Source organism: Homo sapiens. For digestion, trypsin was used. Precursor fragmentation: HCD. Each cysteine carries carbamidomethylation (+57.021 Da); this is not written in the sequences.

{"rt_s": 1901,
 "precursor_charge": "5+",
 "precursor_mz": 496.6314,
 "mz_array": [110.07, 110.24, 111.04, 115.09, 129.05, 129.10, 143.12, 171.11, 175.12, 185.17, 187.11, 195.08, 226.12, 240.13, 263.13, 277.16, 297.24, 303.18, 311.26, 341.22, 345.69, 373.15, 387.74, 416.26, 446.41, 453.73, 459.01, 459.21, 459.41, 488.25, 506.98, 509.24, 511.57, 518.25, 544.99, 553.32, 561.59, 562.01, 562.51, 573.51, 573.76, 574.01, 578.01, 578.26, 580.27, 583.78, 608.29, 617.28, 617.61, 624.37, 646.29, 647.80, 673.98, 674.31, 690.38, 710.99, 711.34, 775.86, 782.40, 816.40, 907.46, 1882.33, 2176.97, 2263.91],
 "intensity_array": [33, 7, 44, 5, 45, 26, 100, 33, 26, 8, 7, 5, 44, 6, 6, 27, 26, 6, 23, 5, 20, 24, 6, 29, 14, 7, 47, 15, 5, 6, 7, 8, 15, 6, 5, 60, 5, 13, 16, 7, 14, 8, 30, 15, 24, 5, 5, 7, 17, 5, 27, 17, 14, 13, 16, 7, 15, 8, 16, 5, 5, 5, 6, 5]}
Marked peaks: 175.12 y1 +R; 303.18 y2 +Q; 416.26 y3 +L; 553.32 y4 +H; 277.16 y4++; 690.38 y5 +H; 345.69 y5++; 453.73 y7++ +SE; 518.25 y8++ +E; 711.34 y11++ +KEE; 775.86 y12++ +E; 171.11 b2 +AV; 2176.97 b19; 509.24 y8-H2O++; 573.76 y9-H2O++; 143.12 a2; 110.07 Imm-H
Peptide call: AVPQMPTGM[Oxidation]EKEEESEHHLQR - uncertain, 55% / AVPQM[Oxidation]PTGMEKEEESEHHLQR - uncertain, 40%
The peaks do not settle the modification site.
Measured neutral mass: 2478.121 Da